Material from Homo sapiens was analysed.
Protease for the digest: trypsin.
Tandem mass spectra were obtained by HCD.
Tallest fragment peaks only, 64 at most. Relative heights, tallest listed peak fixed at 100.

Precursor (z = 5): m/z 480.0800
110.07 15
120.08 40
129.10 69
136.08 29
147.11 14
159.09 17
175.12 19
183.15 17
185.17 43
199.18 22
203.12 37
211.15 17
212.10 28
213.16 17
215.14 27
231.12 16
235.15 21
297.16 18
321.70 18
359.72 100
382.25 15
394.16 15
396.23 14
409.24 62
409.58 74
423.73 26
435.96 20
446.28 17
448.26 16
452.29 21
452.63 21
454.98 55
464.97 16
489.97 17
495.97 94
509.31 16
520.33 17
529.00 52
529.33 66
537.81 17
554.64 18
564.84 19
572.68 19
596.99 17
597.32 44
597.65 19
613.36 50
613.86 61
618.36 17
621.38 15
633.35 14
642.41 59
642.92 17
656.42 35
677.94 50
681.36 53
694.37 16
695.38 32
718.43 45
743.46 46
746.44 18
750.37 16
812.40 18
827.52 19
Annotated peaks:
mz,ion
495.97,y13^3
129.10,y1-18
529.33,y14^3+i
681.36,b8
529.00,y14^3
677.94,y12^2
743.46,y13^2
452.63,y12^3+i
452.29,y12^3
827.52,y7
572.68,y15^3
321.70,y5^2
297.16,internal PAAG
812.40,b9
211.15,b2
183.15,a2
509.31,b6
147.11,y1
396.23,internal PAAGV
Ranked matches:
1. LPAAGVGDMVMATVKKGKPELRK [90%]
Mods: none | Calculated mass: 2395.3443 Da | Matched intensity: 33% | Bond coverage: 9 of 22 | Taxon: Homo sapiens | Order not fixed by the main ion series: L1-P2, A3-V6, G7-D8, A12-K16, G17-K18, P19-R22